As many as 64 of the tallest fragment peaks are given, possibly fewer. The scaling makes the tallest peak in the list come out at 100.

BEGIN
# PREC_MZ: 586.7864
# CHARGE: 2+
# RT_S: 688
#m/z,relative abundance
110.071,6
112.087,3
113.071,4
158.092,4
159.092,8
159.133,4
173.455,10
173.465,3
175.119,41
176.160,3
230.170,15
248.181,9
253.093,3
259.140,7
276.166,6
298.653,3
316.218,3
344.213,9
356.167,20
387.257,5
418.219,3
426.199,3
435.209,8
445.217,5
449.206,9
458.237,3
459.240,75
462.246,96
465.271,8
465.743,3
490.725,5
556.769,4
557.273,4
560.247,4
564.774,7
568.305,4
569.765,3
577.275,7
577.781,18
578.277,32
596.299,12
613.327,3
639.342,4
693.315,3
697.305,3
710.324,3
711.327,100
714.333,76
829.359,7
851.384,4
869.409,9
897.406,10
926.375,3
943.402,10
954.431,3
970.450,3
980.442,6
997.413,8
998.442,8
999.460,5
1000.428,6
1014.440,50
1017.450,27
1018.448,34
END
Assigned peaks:
m/z 110.071: immonium H
m/z 112.087: immonium R-17
m/z 158.092: y1-17
m/z 159.092: immonium W
m/z 175.119: y1
m/z 230.170: intact tag
m/z 253.093: internal DH
m/z 259.140: y2-17
m/z 276.166: y2
m/z 316.218: a1
m/z 344.213: b1
m/z 356.167: b4^2
m/z 445.217: y3-17
m/z 449.206: b5^2
m/z 459.240: b2
m/z 462.246: y3
m/z 490.725: b6-18^2
m/z 560.247: y4-17
m/z 568.305: a3
m/z 577.275: y4
m/z 577.781: precursor-18^2
m/z 578.277: precursor-17^2
m/z 596.299: b3
m/z 693.315: b4-18
m/z 697.305: y5-17
m/z 711.327: b4
m/z 714.333: y5
m/z 829.359: y6
m/z 869.409: a5
m/z 897.406: b5
m/z 980.442: b6-18
First choice: [TMT6plex]-NDHDWTR 99%
Mods: a TMT 6/10/11-plex tag on the N-terminus
Precursor error: +0.8 ppm
Share of listed intensity explained: 70%
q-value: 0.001
Taxon: Homo sapiens

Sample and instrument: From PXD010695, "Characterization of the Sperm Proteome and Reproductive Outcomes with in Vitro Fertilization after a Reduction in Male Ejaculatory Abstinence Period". Organism of origin: Homo sapiens. The sample: material: sperm from semen; clinical group: normal. Proteins were cut into peptides with trypsin. The peptide ions were fragmented by HCD; the mass spectrometer was Orbitrap Fusion.